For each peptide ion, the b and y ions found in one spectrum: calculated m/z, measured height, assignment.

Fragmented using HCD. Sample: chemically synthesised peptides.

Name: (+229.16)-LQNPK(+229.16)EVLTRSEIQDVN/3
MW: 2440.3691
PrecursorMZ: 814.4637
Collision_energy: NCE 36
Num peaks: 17
133.061 832 y1+
232.129 250 y2+
343.254 750 b1+
471.313 750 b2+
520.337 500 b5++
584.858 832 b6++
585.356 999 b3+
634.392 832 b7++
690.934 583 b8++
741.458 167 b9++
927.546 333 b12++
929.018 250 y14++
984.088 250 b13++
986.039 83 y15++
1048.117 167 b14++
1105.631 750 b15++
1174.606 83 y10+

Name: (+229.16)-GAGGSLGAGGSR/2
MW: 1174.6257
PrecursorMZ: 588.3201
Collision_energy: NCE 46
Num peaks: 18
175.119 729 y1+
262.151 60 y2+
287.192 350 b1+
358.229 180 b2+
376.194 160 y4+
415.250 190 b3+
447.231 80 y5+
472.272 250 b4+
504.252 170 y6+
559.304 999 b5+
617.337 120 y7+
672.388 250 b6+
729.409 669 b7+
761.390 70 y9+
800.446 100 b8+
818.411 160 y10+
857.468 110 b9+
889.449 100 y11+

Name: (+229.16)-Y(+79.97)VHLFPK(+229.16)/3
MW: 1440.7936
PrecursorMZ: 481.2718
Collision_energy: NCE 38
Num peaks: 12
237.168 100 y2++
355.167 999 b3++
376.276 240 y1+
411.709 90 b4++
473.200 70 b1+
473.328 839 y2+
485.243 10 b5++
572.268 110 b2+
620.397 140 y3+
709.327 290 b3+
733.481 30 y4+
822.411 30 b4+

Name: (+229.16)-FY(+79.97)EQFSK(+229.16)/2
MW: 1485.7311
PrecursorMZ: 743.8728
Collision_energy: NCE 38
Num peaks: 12
376.276 959 y1+
377.239 879 b1+
463.308 999 y2+
610.376 699 y3+
620.268 420 b2+
738.435 509 y4+
749.311 569 b3+
867.477 320 y5+
877.369 609 b4+
1024.438 300 b5+
1110.507 230 y6+
1111.470 210 b6+

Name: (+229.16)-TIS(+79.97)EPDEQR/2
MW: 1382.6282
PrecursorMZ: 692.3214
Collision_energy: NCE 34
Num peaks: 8
175.119 430 y1+
303.178 899 y2+
331.218 380 b1+
432.220 999 y3+
444.302 230 b2+
644.300 769 y5+
773.342 200 y6+
952.423 60 b6+

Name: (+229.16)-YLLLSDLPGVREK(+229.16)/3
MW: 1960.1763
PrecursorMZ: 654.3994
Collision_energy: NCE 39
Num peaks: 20
376.276 60 y1+
393.234 150 b1+
457.785 110 y6++
505.318 100 y2+
506.318 150 b2+
514.327 999 y7++
571.840 10 y8++
615.356 30 y9++
619.402 130 b3+
671.898 40 y10++
728.440 40 y11++
728.940 40 b11++
732.486 40 b4+
784.982 50 y12++
819.518 10 b5+
914.562 30 y6+
934.545 180 b6+
1027.646 10 y7+
1047.629 20 b7+
1229.705 10 y9+

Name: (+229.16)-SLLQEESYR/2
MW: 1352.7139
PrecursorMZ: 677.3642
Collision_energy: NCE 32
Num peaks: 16
175.119 999 y1+
317.202 609 b1+
338.182 150 y2+
425.214 859 y3+
430.286 669 b2+
543.370 799 b3+
554.257 679 y4+
671.429 739 b4+
683.299 190 y5+
800.472 839 b5+
811.358 360 y6+
924.442 490 y7+
929.514 819 b6+
1016.546 539 b7+
1037.526 440 y8+
1179.609 220 b8+

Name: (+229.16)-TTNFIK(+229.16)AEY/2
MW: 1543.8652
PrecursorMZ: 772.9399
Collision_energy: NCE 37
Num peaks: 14
182.081 20 y1+
331.218 420 b1+
432.266 200 b2+
546.308 490 b3+
582.363 649 b6++
617.882 280 b7++
682.403 619 b8++
693.377 999 b4+
739.419 739 y4+
806.461 729 b5+
852.503 270 y5+
999.571 280 y6+
1113.614 180 y7+
1214.662 310 y8+

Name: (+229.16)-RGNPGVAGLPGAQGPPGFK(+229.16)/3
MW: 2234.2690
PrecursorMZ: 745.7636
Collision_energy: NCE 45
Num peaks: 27
279.172 40 b3++
327.698 30 b4++
339.213 170 y4++
356.209 420 b5++
376.276 719 y1+
386.271 100 b1+
387.739 130 y5++
405.743 260 b6++
441.261 270 b7++
443.293 30 b2+
469.772 519 b8++
523.344 230 y2+
526.314 130 b9++
557.336 120 b3+
580.366 480 y3+
603.351 80 b11++
638.870 30 b12++
677.418 999 y4+
711.410 170 b5+
774.471 320 y5+
810.478 100 b6+
831.493 230 y6+
881.515 70 b7+
938.537 460 b8+
1051.621 130 b9+
1205.695 40 b11+
1276.732 30 b12+

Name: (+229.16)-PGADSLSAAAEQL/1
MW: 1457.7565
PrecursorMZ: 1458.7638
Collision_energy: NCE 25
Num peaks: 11
384.244 60 b2+
455.282 130 b3+
570.308 999 b4+
657.341 170 b5+
770.425 509 b6+
857.457 410 b7+
928.494 589 b8+
999.531 889 b9+
1070.568 679 b10+
1199.611 829 b11+
1327.669 719 b12+

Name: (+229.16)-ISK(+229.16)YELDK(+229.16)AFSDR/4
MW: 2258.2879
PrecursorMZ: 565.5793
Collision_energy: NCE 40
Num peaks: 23
175.119 999 y1+
290.146 50 y2+
343.254 160 b1+
377.178 40 y3+
394.276 80 b3++
430.286 50 b2+
475.807 50 b4++
476.774 519 y6++
524.246 70 y4+
534.288 60 y7++
540.329 280 b5++
555.678 150 b8+++
579.357 170 b9+++
590.830 140 y8++
595.283 100 y5+
596.871 40 b6++
628.380 40 b10+++
639.688 220 y12+++
654.384 410 b7++
657.390 60 b11+++
695.733 539 b12+++
736.883 60 y10++
952.541 70 y6+

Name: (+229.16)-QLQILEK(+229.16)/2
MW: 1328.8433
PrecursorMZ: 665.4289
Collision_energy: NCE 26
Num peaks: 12
358.229 999 b1+
376.276 670 y1+
471.313 477 b2+
505.318 318 y2+
599.371 443 b3+
618.402 465 y3+
712.456 284 b4+
731.486 250 y4+
825.540 114 b5+
859.545 159 y5+
954.582 102 b6+
972.629 182 y6+